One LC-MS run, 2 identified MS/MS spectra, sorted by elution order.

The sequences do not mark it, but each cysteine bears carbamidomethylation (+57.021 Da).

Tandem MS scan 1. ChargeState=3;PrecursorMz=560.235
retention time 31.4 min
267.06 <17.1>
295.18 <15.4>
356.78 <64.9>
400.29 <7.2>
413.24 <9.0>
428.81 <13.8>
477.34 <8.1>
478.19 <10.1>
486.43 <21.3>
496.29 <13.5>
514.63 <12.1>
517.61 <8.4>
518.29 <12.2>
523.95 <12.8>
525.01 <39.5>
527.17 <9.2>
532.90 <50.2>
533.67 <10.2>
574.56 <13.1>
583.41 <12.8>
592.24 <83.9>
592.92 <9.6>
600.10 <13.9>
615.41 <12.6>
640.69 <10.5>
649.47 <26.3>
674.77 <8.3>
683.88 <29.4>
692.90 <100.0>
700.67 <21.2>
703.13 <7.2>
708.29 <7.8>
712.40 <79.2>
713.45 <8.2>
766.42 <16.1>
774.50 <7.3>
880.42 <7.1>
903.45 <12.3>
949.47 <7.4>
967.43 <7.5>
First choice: M[+15.9949]FSNPDN[+0.9840]GSPAMTHR
Confidence: 98%
What each peak is:
295.18 → b2
356.78 → y6²⁺
400.29 → y7²⁺
413.24 → y3
428.81 → y8²⁺
477.34 → y9-H2O²⁺
478.19 → b4-H2O
486.43 → y9²⁺
496.29 → b4
523.95 → b10-H2O²⁺
532.90 → b10²⁺
583.41 → y11-H2O²⁺
592.24 → y11²⁺
615.41 → y5
649.47 → y12²⁺
692.90 → y13²⁺
708.29 → b6
712.40 → y6
713.45 → y6 M+1
766.42 → y14²⁺
880.42 → b8
949.47 → b9-H2O
967.43 → b9

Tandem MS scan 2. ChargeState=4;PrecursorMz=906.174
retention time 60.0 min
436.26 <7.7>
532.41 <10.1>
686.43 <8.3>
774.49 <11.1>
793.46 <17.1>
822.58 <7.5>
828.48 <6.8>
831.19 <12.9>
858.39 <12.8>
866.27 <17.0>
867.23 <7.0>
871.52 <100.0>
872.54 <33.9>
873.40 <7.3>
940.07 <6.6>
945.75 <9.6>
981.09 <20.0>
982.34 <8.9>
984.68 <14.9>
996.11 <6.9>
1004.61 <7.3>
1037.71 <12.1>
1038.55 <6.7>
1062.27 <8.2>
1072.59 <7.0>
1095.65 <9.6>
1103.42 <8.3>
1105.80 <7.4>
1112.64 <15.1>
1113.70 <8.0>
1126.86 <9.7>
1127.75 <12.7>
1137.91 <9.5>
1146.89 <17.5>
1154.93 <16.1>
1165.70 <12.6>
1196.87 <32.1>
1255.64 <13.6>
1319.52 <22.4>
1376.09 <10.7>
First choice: KLEDAEKEEEQSMLAM[+15.9949]EDEGTVQLPLEGHYR isolated at M+1
Confidence: 95%
What each peak is:
436.26 → y7²⁺
532.41 → y4
686.43 → b6
774.49 → y6
831.19 → b14²⁺
871.52 → y7
872.54 → y7 M+1
940.07 → b16²⁺
945.75 → y16²⁺
981.09 → y17²⁺
984.68 → y8
1004.61 → b17²⁺
1037.71 → y18²⁺
1062.27 → b18²⁺
1072.59 → b9
1095.65 → y9-NH3 or b29³⁺
1103.42 → y19²⁺
1112.64 → y9
1113.70 → y9 M+1
1126.86 → b19²⁺
1146.89 → y20²⁺
1154.93 → b20²⁺
1196.87 → b21-H2O²⁺
1319.52 → b23²⁺
1376.09 → b24²⁺

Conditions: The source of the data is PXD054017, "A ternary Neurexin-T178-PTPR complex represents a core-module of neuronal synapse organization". Organisms in this study: Mus musculus and Rattus norvegicus. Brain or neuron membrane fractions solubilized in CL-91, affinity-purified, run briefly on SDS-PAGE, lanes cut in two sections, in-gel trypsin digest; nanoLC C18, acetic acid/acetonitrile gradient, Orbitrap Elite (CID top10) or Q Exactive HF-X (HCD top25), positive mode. Protease for the digest: trypsin. The data were collected using CID fragmentation. MS2 resolution: low (0.5 m/z tolerance).